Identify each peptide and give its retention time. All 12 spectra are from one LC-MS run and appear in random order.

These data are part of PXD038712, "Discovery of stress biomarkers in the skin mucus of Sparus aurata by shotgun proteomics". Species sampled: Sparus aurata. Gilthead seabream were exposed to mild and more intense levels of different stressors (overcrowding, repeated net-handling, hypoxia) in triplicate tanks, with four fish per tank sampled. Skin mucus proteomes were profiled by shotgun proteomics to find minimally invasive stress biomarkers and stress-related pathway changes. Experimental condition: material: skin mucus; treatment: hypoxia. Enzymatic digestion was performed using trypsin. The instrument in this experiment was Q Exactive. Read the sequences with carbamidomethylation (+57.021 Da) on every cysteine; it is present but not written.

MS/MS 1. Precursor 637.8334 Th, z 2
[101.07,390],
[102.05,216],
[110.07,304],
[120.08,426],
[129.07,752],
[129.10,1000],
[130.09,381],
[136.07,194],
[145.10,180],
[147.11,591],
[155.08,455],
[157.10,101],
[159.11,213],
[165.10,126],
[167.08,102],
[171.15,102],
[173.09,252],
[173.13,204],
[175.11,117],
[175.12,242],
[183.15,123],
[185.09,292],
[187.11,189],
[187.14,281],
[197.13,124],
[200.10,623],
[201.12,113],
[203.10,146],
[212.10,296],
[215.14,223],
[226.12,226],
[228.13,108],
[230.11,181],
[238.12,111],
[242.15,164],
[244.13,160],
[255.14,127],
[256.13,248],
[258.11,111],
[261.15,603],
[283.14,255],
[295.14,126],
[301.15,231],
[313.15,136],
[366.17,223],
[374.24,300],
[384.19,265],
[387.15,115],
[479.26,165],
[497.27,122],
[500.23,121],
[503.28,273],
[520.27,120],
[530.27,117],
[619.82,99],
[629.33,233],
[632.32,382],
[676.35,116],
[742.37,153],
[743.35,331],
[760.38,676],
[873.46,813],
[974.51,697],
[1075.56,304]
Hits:
* AGATTLQEELNK - high
Annotated peaks: a2 = 101.07; immonium E = 102.05; b2 = 129.07; y1-18 = 129.10; y1-17 = 130.09; int. AT-28 = 145.10; y1 = 147.11; int. AT-18 = 155.08; int. AT = 173.09; int. TT-28 = 175.11; int. TT-18 = 185.09; int. TL-28 = 187.14; int. TL-18 = 197.13; b3 = 200.10; int. TT = 203.10; int. GAT-18 = 212.10; int. TL = 215.14; int. LN = 228.13; int. GAT = 230.11; int. LQ = 242.15; y2-17 = 244.13; int. QE = 258.11; y2 = 261.15; b4-18 = 283.14; b4 = 301.15; y3 = 374.24; b5-18 = 384.19; int. QEE = 387.15; b6-18 = 497.27; int. LQEE = 500.23; y4 = 503.28; y5 = 632.32; y6-18 = 742.37; y6-17 = 743.35; y6 = 760.38; y7 = 873.46; y8 = 974.51; y9 = 1075.56
Recorded at 47.4 min

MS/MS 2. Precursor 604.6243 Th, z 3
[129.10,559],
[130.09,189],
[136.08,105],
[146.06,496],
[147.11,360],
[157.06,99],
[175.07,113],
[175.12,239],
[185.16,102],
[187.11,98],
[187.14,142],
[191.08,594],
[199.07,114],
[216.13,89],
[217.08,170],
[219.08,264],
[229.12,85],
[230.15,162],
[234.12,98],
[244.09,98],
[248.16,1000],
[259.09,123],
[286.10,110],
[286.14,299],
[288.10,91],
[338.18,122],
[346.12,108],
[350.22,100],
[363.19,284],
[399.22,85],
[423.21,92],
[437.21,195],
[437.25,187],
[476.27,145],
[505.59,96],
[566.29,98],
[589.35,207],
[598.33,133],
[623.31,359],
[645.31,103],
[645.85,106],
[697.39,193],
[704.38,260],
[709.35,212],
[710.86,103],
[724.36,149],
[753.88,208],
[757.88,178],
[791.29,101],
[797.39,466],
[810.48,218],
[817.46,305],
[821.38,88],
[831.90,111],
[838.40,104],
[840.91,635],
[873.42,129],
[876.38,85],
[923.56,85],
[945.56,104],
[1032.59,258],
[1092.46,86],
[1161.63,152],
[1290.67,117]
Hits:
* MSSSEEESKIDLLDTK - high
Annotated peaks: y1-18 = 129.10; y1-17 = 130.09; y1 = 147.11; int. SS-18 = 157.06; int. SS = 175.07; a2 = 191.08; int. SE-18 = 199.07; int. SK = 216.13; int. SE = 217.08; b2 = 219.08; int. ID = 229.12; y2-18 = 230.15; y2 = 248.16; int. EE = 259.09; b3-18 = 288.10; int. SEE = 346.12; y3 = 363.19; y4 = 476.27; y5 = 589.35; y11(2+) = 645.85; y6 = 704.38; y13(2+) = 753.88; y14(2+) = 797.39; y7 = 817.46; y15-18(2+) = 831.90; y15(2+) = 840.91; y8 = 945.56; y9 = 1032.59; y10 = 1161.63; y11 = 1290.67
Further peaks fit a co-eluting peptide: VLHEAEGHIVTCETNTGEVYR, charge 4, m/z 604.29; its peaks: y1 = 175.12; y2 = 338.18; b3 = 350.22; y3 = 437.25; y4 = 566.29; y5 = 623.31; y6 = 724.36; y7 = 838.40; b8 = 873.42
Recorded at 64.3 min

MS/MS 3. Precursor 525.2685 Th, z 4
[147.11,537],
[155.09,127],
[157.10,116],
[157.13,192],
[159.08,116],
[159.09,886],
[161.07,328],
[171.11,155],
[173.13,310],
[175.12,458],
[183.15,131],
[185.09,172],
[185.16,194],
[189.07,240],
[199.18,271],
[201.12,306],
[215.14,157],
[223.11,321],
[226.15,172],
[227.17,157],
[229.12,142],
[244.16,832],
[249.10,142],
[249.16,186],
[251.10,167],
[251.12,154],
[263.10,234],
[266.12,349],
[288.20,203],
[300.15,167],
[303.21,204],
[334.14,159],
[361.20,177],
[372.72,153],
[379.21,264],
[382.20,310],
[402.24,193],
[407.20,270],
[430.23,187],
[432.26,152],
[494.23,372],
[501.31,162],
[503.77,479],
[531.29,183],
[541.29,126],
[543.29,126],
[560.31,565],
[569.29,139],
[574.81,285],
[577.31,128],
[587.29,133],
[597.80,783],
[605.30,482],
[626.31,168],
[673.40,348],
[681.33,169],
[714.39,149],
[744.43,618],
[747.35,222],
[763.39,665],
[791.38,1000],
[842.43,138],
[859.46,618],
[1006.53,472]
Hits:
* SYRPTWIGMFDAIQERK - high
Annotated peaks: y1 = 147.11; immonium W = 159.09; int. GM-28 = 161.07; int. IG = 171.11; int. GM = 189.07; a2 = 223.11; b2 = 251.10; int. FD = 263.10; int. DAI = 300.15; y2 = 303.21; int. FDA = 334.14; y6(2+) = 372.72; a3 = 379.21; b3 = 407.20; y7(2+) = 430.23; y3 = 432.26; y8(2+) = 503.77; int. RPTW = 541.29; y4-17 = 543.29; y4 = 560.31; y9(2+) = 569.29; a5 = 577.31; b5-18 = 587.29; y10(2+) = 597.80; b5 = 605.30; y5 = 673.40; y6 = 744.43; a6 = 763.39; b6 = 791.38; y7-17 = 842.43; y7 = 859.46; y8 = 1006.53
Recorded at 134.0 min

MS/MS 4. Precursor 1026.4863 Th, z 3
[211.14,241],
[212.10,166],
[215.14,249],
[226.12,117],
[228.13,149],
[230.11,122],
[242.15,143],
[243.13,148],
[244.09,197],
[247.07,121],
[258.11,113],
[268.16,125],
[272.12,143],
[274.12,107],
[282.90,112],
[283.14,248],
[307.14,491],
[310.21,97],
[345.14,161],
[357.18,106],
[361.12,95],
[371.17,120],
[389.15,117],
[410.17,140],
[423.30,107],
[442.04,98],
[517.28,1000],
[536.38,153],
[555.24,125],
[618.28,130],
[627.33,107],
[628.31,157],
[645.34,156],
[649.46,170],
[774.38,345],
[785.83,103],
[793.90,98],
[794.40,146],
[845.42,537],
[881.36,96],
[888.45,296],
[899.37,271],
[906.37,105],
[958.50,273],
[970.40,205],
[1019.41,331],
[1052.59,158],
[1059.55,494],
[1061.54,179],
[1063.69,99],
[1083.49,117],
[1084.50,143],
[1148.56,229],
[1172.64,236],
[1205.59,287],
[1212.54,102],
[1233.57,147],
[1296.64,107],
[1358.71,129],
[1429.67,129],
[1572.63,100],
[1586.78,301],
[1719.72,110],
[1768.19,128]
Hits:
* TQDPDENVALEACEFWLTLAEQPICK - fairly high
Annotated peaks: int. PI = 211.14; b2-18 = 212.10; int. LT = 215.14; int. QP = 226.12; b2 = 230.11; int. LE = 243.13; int. QD = 244.09; int. EQ = 258.11; int. IC = 274.12; y2 = 307.14; b3 = 345.14; int. EAC = 361.12; int. PIC = 371.17; y4 = 517.28; int. PDENV = 555.24; y5-17 = 628.31; y5 = 645.34; y6 = 774.38; y7 = 845.42; b8-18 = 881.36; b8 = 899.37; y8 = 958.50; b9 = 970.40; y9 = 1059.55; b10 = 1083.49; y10 = 1172.64; b11 = 1212.54; y11 = 1358.71; b14 = 1572.63; b15 = 1719.72
Recorded at 151.7 min

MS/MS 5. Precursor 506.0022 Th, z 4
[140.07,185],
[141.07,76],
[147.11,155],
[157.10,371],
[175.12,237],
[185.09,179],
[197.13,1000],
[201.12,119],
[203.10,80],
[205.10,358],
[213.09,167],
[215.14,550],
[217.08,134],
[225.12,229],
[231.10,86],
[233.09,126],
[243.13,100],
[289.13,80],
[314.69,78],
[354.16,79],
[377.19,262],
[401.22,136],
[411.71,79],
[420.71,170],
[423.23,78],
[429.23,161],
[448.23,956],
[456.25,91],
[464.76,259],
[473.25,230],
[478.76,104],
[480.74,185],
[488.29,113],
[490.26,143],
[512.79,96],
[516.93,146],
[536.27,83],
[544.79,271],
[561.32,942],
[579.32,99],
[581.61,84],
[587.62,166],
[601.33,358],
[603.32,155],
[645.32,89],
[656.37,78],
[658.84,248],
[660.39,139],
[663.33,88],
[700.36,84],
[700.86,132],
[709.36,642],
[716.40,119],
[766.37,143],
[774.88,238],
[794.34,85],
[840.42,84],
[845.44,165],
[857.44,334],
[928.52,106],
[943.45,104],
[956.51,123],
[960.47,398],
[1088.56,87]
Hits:
* ELETMTDLKDELDRANK - high
Annotated peaks: y1 = 147.11; int. ET-28 = 203.10; int. TM-28 = 205.10; int. ET-18 = 213.09; a2 = 215.14; int. TD = 217.08; b2-18 = 225.12; int. ET = 231.10; int. TM = 233.09; b2 = 243.13; b3-18 = 354.16; y10(3+) = 401.22; y7(2+) = 423.23; y12(3+) = 473.25; y8(2+) = 480.74; y4 = 488.29; y13(3+) = 516.93; y9-17(2+) = 536.27; y9(2+) = 544.79; b15(3+) = 587.62; y10(2+) = 601.33; y5 = 603.32; y11(2+) = 658.84; y12-18(2+) = 700.36; y12-17(2+) = 700.86; y12(2+) = 709.36; y6 = 716.40; y13-17(2+) = 766.37; y13(2+) = 774.88; y7 = 845.44; y8-17 = 943.45; y8 = 960.47; y9 = 1088.56
Further peaks fit a co-eluting peptide: KREELSNVLAAMR, charge 3, m/z 506.28; its peaks: y1 = 175.12; y3 = 377.19; y4 = 448.23; y5 = 561.32; b5 = 656.37; y6 = 660.39; b7 = 857.44; b8 = 956.51
Recorded at 87.3 min

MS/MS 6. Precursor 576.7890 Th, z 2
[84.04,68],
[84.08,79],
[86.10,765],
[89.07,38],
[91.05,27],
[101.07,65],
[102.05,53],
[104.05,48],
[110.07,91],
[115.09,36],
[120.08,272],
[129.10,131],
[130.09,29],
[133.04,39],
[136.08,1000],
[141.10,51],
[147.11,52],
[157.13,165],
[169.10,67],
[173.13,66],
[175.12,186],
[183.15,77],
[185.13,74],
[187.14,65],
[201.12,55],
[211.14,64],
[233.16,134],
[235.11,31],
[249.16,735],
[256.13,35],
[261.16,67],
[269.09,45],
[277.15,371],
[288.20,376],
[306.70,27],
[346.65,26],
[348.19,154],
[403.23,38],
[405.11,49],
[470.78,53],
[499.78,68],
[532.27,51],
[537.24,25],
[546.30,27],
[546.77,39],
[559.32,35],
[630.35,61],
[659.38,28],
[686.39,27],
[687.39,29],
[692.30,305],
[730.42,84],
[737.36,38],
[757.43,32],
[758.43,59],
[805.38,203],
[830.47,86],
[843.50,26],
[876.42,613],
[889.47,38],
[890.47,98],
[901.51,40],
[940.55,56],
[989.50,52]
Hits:
* YLAICEDLR - high
Annotated peaks: immonium E-18 = 84.04; immonium L/I = 86.10; immonium E = 102.05; immonium C(cam) = 133.04; immonium Y = 136.08; int. LA-28 = 157.13; y1 = 175.12; int. LA = 185.13; a2 = 249.16; b2 = 277.15; y2 = 288.20; y5(2+) = 346.65; b3 = 348.19; y3 = 403.23; int. CED = 405.11; y4 = 532.27; y5 = 692.30; y6 = 805.38; y7 = 876.42; y8 = 989.50
Recorded at 80.4 min

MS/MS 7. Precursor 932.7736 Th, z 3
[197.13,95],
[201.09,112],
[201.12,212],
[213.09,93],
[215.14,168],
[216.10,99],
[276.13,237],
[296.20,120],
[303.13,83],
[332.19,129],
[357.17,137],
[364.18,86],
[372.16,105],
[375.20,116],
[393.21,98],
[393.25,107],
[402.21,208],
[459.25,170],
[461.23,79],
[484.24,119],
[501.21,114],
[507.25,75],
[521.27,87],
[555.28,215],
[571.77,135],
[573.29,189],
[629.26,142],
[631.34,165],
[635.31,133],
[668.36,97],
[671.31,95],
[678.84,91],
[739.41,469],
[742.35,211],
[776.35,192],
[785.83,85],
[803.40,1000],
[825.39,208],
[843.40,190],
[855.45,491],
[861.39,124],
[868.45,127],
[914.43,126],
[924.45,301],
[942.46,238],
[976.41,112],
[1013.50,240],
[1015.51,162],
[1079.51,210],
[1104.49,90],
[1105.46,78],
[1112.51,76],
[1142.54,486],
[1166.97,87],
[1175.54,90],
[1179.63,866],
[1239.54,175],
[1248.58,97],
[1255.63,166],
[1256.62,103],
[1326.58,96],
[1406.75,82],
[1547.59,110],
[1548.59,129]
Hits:
* AYHEQLTVAEITNSCFEPANQM[Oxidation]VK - high
Annotated peaks: int. LT-18 = 197.13; int. AE = 201.09; int. TV = 201.12; int. LT = 215.14; int. TN = 216.10; int. TNS = 303.13; b3 = 372.16; y3-18 = 375.20; y3 = 393.21; y7(2+) = 402.21; b4 = 501.21; b9(2+) = 507.25; y4 = 521.27; b10(2+) = 571.77; b5 = 629.26; y5 = 635.31; b12(2+) = 678.84; y7-64 = 739.41; b6 = 742.35; y7 = 803.40; b7-18 = 825.39; b7 = 843.40; y8-64 = 868.45; y8-18 = 914.43; b8-18 = 924.45; b8 = 942.46; b9 = 1013.50; y9-64 = 1015.51; y9 = 1079.51; b10 = 1142.54; y10-64 = 1175.54; y10 = 1239.54; b11 = 1255.63; y11 = 1326.58
Recorded at 101.2 min

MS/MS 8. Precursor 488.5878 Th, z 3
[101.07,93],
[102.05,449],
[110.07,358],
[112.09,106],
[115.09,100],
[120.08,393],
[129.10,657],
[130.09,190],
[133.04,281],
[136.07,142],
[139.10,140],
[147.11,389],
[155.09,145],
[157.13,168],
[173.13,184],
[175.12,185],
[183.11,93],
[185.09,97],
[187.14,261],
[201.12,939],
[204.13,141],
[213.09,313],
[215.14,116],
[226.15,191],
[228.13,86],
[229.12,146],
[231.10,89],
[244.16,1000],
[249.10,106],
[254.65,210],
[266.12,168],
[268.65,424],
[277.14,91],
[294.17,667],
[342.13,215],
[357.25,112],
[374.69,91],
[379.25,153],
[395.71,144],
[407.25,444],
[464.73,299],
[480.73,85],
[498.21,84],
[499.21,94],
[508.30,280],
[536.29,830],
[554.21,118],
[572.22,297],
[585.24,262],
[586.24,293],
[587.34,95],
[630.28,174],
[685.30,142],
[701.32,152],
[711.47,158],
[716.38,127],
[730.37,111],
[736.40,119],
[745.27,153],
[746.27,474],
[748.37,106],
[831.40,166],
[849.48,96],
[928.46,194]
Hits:
* RHLEPDETEIPK - high
Annotated peaks: immonium E = 102.05; immonium H = 110.07; immonium R-17 = 112.09; y1-18 = 129.10; y1-17 = 130.09; y1 = 147.11; b3(2+) = 204.13; y2-18 = 226.15; y2 = 244.16; b4(2+) = 268.65; b2-17 = 277.14; b2 = 294.17; int. EPD = 342.13; y3 = 357.25; b6(2+) = 374.69; a3 = 379.25; b3 = 407.25; y8(2+) = 464.73; b8-18(2+) = 480.73; a4 = 508.30; b4 = 536.29; int. PDETE = 572.22; y5 = 587.34; int. PDETEI = 685.30; y6 = 716.38; b6-18 = 730.37; b6 = 748.37; y7 = 831.40; y8 = 928.46
Recorded at 33.3 min

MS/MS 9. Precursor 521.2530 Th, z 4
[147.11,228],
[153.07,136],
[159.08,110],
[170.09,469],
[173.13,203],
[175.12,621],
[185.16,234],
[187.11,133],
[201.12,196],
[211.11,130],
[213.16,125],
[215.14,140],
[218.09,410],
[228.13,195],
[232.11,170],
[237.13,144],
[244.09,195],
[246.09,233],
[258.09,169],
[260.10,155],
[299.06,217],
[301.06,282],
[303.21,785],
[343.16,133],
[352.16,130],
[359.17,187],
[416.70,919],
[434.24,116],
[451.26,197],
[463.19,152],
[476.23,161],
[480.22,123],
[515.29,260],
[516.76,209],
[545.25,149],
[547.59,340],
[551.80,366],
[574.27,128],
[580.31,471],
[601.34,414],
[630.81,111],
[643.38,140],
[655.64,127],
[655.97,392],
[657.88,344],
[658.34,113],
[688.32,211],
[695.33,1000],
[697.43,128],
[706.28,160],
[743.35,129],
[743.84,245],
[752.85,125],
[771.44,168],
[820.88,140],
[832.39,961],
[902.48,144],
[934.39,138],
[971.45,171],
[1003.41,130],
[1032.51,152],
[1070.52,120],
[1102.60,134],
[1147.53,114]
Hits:
* VQDVHQDLDSIHDEYLR - high
Annotated peaks: int. SI-28 = 173.13; y1 = 175.12; int. SI = 201.12; b2-17 = 211.11; b2 = 228.13; int. VH = 237.13; int. QD = 244.09; b3 = 343.16; int. DVH = 352.16; y6(2+) = 416.70; y3-17 = 434.24; y3 = 451.26; int. QDVH = 480.22; y8(2+) = 516.76; y13(3+) = 547.59; y9(2+) = 574.27; y4 = 580.31; y10(2+) = 630.81; y11(2+) = 688.32; y5 = 695.33; y12-18(2+) = 743.35; y12-17(2+) = 743.84; y13(2+) = 820.88; y6 = 832.39; y8 = 1032.51; y9 = 1147.53
Recorded at 75.8 min

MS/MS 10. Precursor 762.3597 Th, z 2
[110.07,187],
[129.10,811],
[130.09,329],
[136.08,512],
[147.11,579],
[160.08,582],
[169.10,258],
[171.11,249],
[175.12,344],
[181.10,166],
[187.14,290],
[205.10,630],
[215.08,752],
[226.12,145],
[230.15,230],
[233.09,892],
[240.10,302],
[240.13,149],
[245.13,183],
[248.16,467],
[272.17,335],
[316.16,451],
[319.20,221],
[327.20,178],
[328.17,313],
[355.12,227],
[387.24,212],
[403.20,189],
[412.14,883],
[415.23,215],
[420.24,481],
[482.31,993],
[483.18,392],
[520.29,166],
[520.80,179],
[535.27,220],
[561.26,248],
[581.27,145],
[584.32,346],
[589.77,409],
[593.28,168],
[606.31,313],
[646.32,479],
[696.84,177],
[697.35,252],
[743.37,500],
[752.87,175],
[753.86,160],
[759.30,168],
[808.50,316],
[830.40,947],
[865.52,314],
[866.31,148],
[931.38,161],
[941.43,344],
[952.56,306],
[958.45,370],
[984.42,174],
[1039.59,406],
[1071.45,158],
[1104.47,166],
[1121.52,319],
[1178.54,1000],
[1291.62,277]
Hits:
* MTIGYQSHADTATK - high
Annotated peaks: immonium H = 110.07; y1-18 = 129.10; y1-17 = 130.09; immonium Y = 136.08; y1 = 147.11; int. IG = 171.11; a2 = 205.10; b2-18 = 215.08; y2-18 = 230.15; b2 = 233.09; y2 = 248.16; y3 = 319.20; b3-18 = 328.17; b4 = 403.20; y4 = 420.24; y5 = 535.27; y10(2+) = 561.26; y11(2+) = 589.77; y6 = 606.31; y12(2+) = 646.32; y13(2+) = 696.84; y7 = 743.37; y8 = 830.40; y9-17 = 941.43; y9 = 958.45; b10 = 1104.47; y10 = 1121.52; y11 = 1178.54; y12 = 1291.62
Recorded at 28.2 min

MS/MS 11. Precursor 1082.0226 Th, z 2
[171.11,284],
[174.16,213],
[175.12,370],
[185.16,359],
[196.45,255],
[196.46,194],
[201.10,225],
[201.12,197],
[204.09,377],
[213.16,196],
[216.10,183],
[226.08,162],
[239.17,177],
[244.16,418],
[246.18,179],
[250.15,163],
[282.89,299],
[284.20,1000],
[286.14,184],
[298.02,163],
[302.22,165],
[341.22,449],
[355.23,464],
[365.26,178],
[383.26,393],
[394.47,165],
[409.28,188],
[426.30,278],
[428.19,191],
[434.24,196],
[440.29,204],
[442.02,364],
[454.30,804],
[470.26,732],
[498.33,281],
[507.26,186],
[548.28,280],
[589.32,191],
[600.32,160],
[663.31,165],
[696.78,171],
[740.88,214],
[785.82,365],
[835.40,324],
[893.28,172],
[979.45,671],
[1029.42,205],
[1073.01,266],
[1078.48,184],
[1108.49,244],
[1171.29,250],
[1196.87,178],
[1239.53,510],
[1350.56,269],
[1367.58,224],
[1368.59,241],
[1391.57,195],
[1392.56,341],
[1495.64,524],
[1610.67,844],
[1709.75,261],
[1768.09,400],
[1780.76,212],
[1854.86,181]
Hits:
* GILVAVDGAQMEGSTADNGMVK - high
Annotated peaks: b2 = 171.11; int. LV-28 = 185.16; int. LV = 213.16; y2 = 246.18; b3 = 284.20; int. AVD = 286.14; b4 = 383.26; a5 = 426.30; y4 = 434.24; b5 = 454.30; y5 = 548.28; y6 = 663.31; y8 = 835.40; y10 = 979.45; p-18(2+) = 1073.01; y11 = 1108.49; y12 = 1239.53; y13-17 = 1350.56; y13 = 1367.58; y13+i = 1368.59; y15 = 1495.64; y16 = 1610.67; y17 = 1709.75; y18 = 1780.76
Recorded at 103.4 min

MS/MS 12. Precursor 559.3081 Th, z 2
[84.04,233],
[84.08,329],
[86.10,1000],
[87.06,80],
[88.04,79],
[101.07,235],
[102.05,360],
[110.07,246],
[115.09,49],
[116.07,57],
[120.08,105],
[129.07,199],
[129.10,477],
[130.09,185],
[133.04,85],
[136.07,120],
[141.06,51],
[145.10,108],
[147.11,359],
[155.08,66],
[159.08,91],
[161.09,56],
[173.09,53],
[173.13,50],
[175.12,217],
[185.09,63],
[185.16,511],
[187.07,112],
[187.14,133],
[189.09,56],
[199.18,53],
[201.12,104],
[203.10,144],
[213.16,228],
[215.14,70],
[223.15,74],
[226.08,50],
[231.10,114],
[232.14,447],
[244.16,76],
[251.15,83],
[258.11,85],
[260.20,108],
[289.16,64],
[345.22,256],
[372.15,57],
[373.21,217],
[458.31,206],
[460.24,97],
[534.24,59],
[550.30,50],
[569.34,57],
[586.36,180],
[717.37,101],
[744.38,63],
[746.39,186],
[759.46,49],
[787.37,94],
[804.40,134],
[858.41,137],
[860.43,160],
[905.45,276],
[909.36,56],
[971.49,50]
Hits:
* VLTSGSLSPEK - high
Annotated peaks: immonium E-18 = 84.04; immonium K-17 = 84.08; immonium L/I = 86.10; immonium E = 102.05; y1-18 = 129.10; y1-17 = 130.09; y1 = 147.11; a2 = 185.16; b2 = 213.16; y3 = 373.21; y4 = 460.24; p-18(2+) = 550.30; y7 = 717.37; y8-17 = 787.37; y8 = 804.40; y9 = 905.45; b10 = 971.49
Further peaks fit a co-eluting peptide: AGENCQLLGR, charge 2, m/z 559.28; its peaks: b2 = 129.07; y1 = 175.12; y2 = 232.14; b3 = 258.11; y3 = 345.22; b4 = 372.15; y4 = 458.31; y5 = 586.36; y6 = 746.39; y7 = 860.43
Recorded at 35.6 min